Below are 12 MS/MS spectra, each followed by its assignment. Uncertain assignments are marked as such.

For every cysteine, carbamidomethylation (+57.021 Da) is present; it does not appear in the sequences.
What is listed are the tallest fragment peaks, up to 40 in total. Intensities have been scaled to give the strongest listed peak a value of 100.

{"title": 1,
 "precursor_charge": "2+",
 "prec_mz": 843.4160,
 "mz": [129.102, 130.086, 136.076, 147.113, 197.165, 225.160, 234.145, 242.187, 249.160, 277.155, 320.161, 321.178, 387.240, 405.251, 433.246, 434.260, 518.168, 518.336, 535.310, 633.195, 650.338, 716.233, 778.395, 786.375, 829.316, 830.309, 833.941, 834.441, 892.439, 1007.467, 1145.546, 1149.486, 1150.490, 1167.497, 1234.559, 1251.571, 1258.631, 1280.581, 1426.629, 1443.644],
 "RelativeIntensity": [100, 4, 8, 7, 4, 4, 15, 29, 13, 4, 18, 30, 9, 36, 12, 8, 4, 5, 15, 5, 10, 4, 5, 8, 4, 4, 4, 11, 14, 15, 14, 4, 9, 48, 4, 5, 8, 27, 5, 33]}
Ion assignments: none
Putative peptide: unidentified

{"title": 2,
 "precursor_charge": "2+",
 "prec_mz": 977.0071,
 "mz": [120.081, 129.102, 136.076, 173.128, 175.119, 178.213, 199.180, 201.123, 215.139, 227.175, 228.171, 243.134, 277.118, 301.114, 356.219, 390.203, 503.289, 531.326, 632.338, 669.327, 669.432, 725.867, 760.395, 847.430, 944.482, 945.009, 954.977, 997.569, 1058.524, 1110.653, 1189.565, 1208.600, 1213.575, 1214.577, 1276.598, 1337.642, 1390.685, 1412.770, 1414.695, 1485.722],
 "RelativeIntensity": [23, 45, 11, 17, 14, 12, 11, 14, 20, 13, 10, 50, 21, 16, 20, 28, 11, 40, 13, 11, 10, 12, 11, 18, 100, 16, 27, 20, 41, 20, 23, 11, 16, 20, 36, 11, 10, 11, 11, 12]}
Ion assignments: none
Putative peptide: unidentified

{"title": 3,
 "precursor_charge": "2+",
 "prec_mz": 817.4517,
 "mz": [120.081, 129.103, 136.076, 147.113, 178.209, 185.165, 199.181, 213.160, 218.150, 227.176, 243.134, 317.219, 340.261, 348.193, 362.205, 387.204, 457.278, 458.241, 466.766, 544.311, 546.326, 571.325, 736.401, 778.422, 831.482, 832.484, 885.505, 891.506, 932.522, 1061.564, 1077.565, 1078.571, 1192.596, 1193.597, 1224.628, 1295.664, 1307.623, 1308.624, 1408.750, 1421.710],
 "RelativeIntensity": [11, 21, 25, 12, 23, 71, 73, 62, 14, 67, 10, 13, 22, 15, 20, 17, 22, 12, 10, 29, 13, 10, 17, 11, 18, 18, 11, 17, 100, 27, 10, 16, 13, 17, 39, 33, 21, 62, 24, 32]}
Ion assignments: none
Putative peptide: unassigned

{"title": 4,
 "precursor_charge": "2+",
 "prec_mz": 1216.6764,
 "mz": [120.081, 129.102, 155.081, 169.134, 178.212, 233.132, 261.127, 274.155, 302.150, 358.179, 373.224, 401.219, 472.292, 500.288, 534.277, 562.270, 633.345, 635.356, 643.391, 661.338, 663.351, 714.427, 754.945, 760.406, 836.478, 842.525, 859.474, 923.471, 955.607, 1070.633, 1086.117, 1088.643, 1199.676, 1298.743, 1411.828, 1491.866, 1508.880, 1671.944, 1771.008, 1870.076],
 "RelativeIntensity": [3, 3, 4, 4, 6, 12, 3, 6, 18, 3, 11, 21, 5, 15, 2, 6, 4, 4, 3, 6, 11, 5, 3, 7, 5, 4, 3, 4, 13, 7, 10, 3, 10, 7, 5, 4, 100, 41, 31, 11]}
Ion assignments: {"120.081": "imm F", "155.081": "int. PG", "233.132": "a2+", "261.127": "b2+", "302.150": "int. PGF", "358.179": "b3+", "401.219": "int. PGFV", "500.288": "int. PGFVV", "534.277": "a5+", "562.270": "b5+", "633.345": "a6+", "643.391": "y5+", "661.338": "b6+", "663.351": "int. PGFVVY", "714.427": "y6+", "754.945": "y13++", "760.406": "b7+", "836.478": "y14++", "842.525": "y7+", "859.474": "b15++", "923.471": "b8+", "955.607": "y8+", "1070.633": "y9+", "1086.117": "y19++", "1199.676": "y10+", "1298.743": "y11+", "1411.828": "y12+", "1491.866": "y13-NH3+", "1508.880": "y13+", "1671.944": "y14+", "1771.008": "y15+", "1870.076": "y16+"}
Putative peptide: M[Oxidation]LPGFVVYPLVEDIKAQLNLR selected as M+1
Confidence: very strong, 99%

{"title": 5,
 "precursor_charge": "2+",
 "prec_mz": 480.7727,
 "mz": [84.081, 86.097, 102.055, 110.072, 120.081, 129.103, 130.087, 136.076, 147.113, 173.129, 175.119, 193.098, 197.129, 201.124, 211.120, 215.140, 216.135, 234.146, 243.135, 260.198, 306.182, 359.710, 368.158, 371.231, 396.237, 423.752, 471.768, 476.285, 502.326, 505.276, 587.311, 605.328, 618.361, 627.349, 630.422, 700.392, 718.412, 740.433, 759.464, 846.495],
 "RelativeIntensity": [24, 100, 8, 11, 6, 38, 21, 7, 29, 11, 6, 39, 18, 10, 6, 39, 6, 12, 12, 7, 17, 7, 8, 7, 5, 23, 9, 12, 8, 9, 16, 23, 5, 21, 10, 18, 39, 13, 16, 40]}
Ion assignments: {"84.081": "imm K-NH3", "86.097": "imm L/I", "102.055": "a1+", "129.103": "y1-H2O+", "130.087": "y1-NH3+", "147.113": "y1+", "215.140": "a2+", "216.135": "int. KS", "243.135": "b2+", "260.198": "y2+", "359.710": "y6++", "371.231": "b3+", "471.768": "parent-H2O++", "587.311": "b5+", "718.412": "y6+"}
Putative peptide: [Acetyl]-SIKSENIK
Confidence: very strong, 99%

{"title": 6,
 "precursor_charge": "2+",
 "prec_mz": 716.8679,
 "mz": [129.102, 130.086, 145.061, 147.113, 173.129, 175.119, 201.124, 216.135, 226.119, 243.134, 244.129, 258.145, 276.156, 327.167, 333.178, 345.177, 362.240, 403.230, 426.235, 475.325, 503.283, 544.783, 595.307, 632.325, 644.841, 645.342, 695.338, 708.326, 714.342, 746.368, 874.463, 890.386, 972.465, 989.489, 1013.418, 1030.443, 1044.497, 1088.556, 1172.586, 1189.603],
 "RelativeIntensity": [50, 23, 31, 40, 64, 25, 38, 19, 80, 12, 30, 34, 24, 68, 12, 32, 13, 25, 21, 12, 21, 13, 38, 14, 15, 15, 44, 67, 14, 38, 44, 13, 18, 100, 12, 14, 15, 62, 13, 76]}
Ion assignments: {"129.102": "y1-H2O+", "130.086": "y1-NH3+", "147.113": "y1+", "173.129": "int. VT-CO", "201.124": "int. VT", "216.135": "int. DK-CO", "243.134": "b2+", "244.129": "int. DK", "258.145": "y2-H2O+", "276.156": "y2+", "503.283": "y4+", "544.783": "y9++", "595.307": "y10++", "632.325": "y5+", "644.841": "y11++", "645.342": "y11++ isotope", "746.368": "y6+", "874.463": "y7+", "972.465": "y8-NH3+", "989.489": "y8+", "1088.556": "y9+", "1172.586": "y10-NH3+", "1189.603": "y10+"}
Putative peptide: [Acetyl]-TVTVDKNENLEK selected as M+1
Confidence: very strong, 99%

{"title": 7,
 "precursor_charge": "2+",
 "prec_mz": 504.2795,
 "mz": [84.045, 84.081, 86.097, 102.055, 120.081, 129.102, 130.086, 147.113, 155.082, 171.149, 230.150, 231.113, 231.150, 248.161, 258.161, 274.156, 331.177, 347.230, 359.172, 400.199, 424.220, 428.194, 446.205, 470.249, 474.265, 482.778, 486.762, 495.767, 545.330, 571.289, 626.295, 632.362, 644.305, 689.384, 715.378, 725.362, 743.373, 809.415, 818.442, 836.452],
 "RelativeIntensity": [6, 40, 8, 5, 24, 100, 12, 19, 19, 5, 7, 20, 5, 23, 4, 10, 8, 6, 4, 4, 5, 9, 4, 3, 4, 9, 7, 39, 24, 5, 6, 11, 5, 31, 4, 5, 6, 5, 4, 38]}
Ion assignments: none
Putative peptide: no peptide assigned

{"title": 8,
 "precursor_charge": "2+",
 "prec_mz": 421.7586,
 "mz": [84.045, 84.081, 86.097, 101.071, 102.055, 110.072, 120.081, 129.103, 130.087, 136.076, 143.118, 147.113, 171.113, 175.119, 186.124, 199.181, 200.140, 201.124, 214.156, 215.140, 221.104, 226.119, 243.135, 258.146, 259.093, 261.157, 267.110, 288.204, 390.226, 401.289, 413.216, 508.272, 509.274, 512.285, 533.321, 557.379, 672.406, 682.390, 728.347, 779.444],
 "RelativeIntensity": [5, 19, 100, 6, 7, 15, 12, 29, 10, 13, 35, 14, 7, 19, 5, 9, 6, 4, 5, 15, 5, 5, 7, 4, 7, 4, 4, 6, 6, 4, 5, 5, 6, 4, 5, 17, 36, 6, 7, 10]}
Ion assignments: {"84.081": "imm K-NH3", "86.097": "imm L/I", "143.118": "a1+", "171.113": "b1+", "175.119": "y1+", "258.146": "a2+", "288.204": "y2+", "401.289": "y3+", "557.379": "y5+", "672.406": "y6+"}
Putative peptide: [Acetyl]-KN[Deamidated]VGLLR
Confidence: very strong, 99%

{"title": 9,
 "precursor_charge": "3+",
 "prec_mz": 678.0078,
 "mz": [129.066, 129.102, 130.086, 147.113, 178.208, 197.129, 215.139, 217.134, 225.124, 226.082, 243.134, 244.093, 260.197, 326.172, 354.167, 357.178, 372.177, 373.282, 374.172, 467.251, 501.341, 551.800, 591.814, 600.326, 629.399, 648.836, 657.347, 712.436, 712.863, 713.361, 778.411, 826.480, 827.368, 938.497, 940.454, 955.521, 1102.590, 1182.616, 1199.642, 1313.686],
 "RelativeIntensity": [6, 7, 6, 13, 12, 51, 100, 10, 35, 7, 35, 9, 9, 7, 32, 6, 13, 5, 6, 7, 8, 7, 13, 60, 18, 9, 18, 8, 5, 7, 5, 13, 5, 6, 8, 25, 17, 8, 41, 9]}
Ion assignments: none
Putative peptide: no reliable match

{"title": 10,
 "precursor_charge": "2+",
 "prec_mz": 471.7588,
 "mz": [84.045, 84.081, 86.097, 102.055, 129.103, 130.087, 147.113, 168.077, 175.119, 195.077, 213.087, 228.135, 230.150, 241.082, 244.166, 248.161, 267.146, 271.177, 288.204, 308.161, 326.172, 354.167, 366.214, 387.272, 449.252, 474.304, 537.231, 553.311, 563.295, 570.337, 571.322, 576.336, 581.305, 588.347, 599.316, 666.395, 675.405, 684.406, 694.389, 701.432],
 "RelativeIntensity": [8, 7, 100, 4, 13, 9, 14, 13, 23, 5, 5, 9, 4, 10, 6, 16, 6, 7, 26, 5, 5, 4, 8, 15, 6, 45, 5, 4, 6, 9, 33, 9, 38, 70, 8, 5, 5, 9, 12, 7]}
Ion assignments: {"84.045": "a1+", "86.097": "imm L/I", "102.055": "imm E", "175.119": "y1+", "213.087": "a2+", "228.135": "int. IN", "241.082": "b2+", "271.177": "y2-NH3+", "288.204": "y2+", "326.172": "a3+", "354.167": "b3+", "387.272": "y3+", "474.304": "y4+", "537.231": "b5-H2O+", "570.337": "y5-H2O+", "571.322": "y5-NH3+", "588.347": "y5+", "684.406": "y6-NH3+", "701.432": "y6+"}
Putative peptide: [Glu->pyro-Glu]-EEINSVLR selected as M+1
Confidence: very strong, 99%

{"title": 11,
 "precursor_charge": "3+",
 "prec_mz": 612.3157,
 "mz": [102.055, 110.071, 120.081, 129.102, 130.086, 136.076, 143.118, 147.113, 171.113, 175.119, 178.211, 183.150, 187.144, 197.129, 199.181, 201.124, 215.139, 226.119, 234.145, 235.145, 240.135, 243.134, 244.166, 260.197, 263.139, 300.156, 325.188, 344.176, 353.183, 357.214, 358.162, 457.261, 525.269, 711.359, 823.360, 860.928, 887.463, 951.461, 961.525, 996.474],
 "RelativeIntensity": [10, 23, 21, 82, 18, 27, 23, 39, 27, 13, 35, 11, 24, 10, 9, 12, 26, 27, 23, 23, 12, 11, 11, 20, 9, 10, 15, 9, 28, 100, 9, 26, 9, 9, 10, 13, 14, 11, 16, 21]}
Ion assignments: none
Putative peptide: unassigned

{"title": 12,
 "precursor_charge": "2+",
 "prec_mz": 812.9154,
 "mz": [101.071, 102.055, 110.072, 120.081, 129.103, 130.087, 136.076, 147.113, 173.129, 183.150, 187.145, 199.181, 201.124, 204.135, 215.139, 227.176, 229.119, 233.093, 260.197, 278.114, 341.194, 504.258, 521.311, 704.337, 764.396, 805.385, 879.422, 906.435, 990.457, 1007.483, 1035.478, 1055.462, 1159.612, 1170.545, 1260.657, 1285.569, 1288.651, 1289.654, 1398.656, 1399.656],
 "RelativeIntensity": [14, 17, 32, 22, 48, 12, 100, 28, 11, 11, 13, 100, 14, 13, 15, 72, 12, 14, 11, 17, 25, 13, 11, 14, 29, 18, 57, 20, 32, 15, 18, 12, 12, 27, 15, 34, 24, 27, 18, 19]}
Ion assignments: {"101.071": "imm Q", "102.055": "imm E", "120.081": "imm F", "129.103": "y1-H2O+", "130.087": "y1-NH3+", "136.076": "imm Y", "147.113": "y1+", "199.181": "a2+", "201.124": "int. LD-CO", "227.176": "b2+", "229.119": "int. LD", "260.197": "y2+", "521.311": "y4+", "764.396": "y6+", "879.422": "y7+", "990.457": "y8-NH3+", "1007.483": "y8+", "1170.545": "y9+", "1285.569": "y10+", "1398.656": "y11+", "1399.656": "y11+ isotope"}
Putative peptide: LLLDYQN[Deamidated]NENFIK
Confidence: strong, 90%
Lower-ranked matches: LLLDYQNN[Deamidated]ENFIK, very weak, 5%
Localization is not certain.

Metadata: The origin of the sample is Borreliella burgdorferi. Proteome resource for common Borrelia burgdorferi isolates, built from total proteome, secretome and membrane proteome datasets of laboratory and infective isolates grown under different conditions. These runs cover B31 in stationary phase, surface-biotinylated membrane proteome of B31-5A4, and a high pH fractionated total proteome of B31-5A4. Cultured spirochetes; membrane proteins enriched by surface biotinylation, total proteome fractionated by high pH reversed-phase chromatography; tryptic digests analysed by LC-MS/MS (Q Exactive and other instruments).